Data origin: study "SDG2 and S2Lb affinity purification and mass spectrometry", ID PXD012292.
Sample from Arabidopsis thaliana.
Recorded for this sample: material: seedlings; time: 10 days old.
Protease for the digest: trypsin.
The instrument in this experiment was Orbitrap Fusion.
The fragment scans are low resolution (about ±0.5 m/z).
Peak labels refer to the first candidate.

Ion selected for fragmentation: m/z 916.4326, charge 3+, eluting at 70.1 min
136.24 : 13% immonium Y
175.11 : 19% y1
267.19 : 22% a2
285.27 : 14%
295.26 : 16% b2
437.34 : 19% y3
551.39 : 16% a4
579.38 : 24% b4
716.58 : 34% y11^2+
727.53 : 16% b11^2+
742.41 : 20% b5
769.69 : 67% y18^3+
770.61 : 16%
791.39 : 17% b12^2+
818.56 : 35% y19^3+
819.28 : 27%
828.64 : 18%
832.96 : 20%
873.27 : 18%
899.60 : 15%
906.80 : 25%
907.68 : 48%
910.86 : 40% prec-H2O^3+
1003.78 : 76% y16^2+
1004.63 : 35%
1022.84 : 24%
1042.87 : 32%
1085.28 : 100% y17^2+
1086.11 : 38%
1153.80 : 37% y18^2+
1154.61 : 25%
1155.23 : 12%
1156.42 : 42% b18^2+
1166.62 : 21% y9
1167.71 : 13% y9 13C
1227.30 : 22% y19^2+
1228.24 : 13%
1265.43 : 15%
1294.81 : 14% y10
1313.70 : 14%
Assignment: MYFHYYGQLLHQQNMLQDYVR
Assignment confidence: very likely, 90%
PTMs: none
Chemical formula: C126H179N33O33S2
Precursor error: -0.9 ppm
Intensity explained: 62%
Bonds covered: 9 of 20
Neutral mass: 2746.276 Da